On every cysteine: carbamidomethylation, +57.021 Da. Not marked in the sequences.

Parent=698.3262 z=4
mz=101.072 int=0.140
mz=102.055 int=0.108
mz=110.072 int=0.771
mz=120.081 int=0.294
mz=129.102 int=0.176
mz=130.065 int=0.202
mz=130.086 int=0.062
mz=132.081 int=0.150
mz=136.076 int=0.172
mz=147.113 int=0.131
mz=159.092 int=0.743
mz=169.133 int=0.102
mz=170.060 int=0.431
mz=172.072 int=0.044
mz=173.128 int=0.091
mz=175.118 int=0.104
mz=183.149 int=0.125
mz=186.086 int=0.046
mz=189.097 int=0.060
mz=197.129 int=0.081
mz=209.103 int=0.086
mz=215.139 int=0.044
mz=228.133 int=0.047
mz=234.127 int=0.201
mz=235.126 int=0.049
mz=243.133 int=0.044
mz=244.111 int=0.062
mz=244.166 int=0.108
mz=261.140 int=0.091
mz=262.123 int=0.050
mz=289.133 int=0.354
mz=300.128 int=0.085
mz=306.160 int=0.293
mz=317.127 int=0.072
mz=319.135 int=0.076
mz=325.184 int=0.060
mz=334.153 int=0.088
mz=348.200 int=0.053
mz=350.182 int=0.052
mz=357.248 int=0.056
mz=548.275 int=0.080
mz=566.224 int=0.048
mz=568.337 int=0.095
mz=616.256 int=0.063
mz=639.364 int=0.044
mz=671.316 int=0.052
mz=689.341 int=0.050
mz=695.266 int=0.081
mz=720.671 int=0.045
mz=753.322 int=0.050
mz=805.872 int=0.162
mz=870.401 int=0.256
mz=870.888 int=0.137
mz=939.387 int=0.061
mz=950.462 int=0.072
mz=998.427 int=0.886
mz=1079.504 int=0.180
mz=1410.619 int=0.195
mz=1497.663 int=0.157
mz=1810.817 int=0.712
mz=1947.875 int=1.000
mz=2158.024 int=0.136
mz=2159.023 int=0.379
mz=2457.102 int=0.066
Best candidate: WFNGQPIHAELSPVTDFREACCR
Chance of being right: 0.99
Chemical formula: C122H180N36O36S2 | Calculated mass: 2789.2802 Da | Mass error: -1.6 ppm | Matched intensity: 64% | Organism: Rattus norvegicus | Measured neutral mass: 2789.276 Da
Peaks accounted for: Imm-Q at 101.072 | Imm-E at 102.055 | Imm-H at 110.072 | Imm-F at 120.081 | Imm-W at 159.092 | int PV-CO at 169.133 | int NG at 172.072 | y1 at 175.118 | int GQ at 186.086 | int PV at 197.129 | int HA at 209.103 | int EL-CO at 215.139 | int EL at 243.133 | int NGQ at 300.128 | a2 at 306.160 | b2 at 334.153 | int PIH at 348.200 | y4 at 566.224 | b5-NH3 at 616.256 | y5 at 695.266 | y13++ at 805.872 | y14++ at 870.401 | y7 at 998.427 | y18++ at 1079.504 | y11 at 1410.619 | y12 at 1497.663 | y15 at 1810.817 | y16 at 1947.875 | y18 at 2158.024 | y21 at 2457.102

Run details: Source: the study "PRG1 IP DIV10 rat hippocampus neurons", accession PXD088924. This sample is of Rattus norvegicus origin. Sample conditions: material: primary hippocampal neurons, immunoprecipitate; time: 10 days in vitro. Peptides were generated by digestion with trypsin. For these measurements the instrument was Q Exactive HF-X. Peaks come from MaxQuant's processed lists, in which most multiply charged fragments are given as 1+.